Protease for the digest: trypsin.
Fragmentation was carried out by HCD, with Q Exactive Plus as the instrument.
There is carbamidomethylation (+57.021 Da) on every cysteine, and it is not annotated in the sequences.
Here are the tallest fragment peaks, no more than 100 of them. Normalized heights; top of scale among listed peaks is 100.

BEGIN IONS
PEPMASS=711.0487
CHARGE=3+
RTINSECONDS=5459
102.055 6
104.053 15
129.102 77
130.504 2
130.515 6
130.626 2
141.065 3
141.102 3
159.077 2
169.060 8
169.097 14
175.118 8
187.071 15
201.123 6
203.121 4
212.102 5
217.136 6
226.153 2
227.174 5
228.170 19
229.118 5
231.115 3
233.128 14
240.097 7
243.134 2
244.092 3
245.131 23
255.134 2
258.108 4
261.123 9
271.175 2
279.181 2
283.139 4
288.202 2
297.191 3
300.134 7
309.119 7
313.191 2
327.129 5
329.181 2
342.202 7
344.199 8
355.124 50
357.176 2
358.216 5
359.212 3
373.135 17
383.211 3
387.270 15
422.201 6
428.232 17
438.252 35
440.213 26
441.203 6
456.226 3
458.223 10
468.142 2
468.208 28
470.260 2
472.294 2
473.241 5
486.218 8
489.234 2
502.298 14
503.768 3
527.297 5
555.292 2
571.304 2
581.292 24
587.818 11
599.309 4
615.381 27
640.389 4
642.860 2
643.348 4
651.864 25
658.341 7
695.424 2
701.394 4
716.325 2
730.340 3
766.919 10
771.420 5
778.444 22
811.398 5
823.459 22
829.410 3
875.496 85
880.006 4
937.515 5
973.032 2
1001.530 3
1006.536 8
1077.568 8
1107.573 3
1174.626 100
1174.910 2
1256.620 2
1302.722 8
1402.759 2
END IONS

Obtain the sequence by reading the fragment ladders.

Given a precursor m/z of 711.0487 and a charge of 3+, the neutral mass equals 2130.124 Da.

For the y series, read from the C-terminus and start from water plus a proton (19.018):
y1 175.118: +156.100 = R
y2 288.202: +113.084 = L/I
y3 387.270: +99.068 = V
y4 502.298: +115.028 = D
y5 615.381: +113.083 = L/I
y6 778.444: +163.063 = Y
y7 875.496: +97.052 = P
y8 1006.536: +131.040 = M
y9 1077.568: +71.032 = A
y10 1174.626: +97.058 = P
y11 1302.722: +128.096 = K
From the last y ion up to MH+: 828.41 = a gap, left open

b series | from N-terminus | start H+ (1.007):
b? 187.071: +186.064 = possibly W, or A + D, or E + G (order not shown)
b? 258.108: +71.037 = A
b? 373.135: +115.027 = D
b? 486.218: +113.083 = L/I
b? 730.340: +244.122 = possibly F + P, or L/I + M (order not shown)
b? 829.410: +99.070 = V

From these steps alone: <186.064>ADL<244.122>VKPAMPYLDVLR. L = Leu or Ile.

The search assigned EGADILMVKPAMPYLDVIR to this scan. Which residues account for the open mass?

186.064 = EG (calculated 186.064)
244.122 = LM (calculated 244.125)
Calculated mass 2130.122 Da; observed 2130.124 Da.

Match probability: 99%
Annotated peaks:
a1	102.06
immonium M	104.05
int(PA-CO)	141.10
a2	159.08
b2-H2O	169.06
int(PA)	169.10
y1	175.12
b2	187.07
int(DI-CO)	201.12
int(MV-CO)	203.12
int(LM-CO)	217.14
int(KP)	226.15
int(IL)	227.17
int(VK)	228.17
int(DI)	229.12
int(MV)	231.12
int(PY-CO)	233.13
b3-H2O	240.10
int(GAD)	244.09
int(LM)	245.13
b3	258.11
int(PY)	261.12
y2-NH3	271.18
y2	288.20
int(KPA)	297.19
int(PAM)	300.13
int(DIL)	342.20
int(LMV)	344.20
b4-H2O	355.12
int(GADI)	357.18
int(ILM)	358.22
int(MVK)	359.21
b4	373.14
y3	387.27
int(KPAM)	428.23
y7++	438.25
a5	458.22
b5-H2O	468.21
int(LMVK)	472.29
int(DILM)	473.24
b5	486.22
int(PYLD)	489.23
y4	502.30
y8++	503.77
b6-H2O	581.29
y10++	587.82
y5	615.38
y11-H2O++	642.86
y11-NH3++	643.35
y11++	651.86
y12++	701.39
b7	730.34
y13++	766.92
y6	778.44
b8-H2O	811.40
y14++	823.46
b8	829.41
y7	875.50
y15++	880.01
y16++	937.52
y17++	973.03
y8	1006.54
y9	1077.57
y10	1174.63
y11	1302.72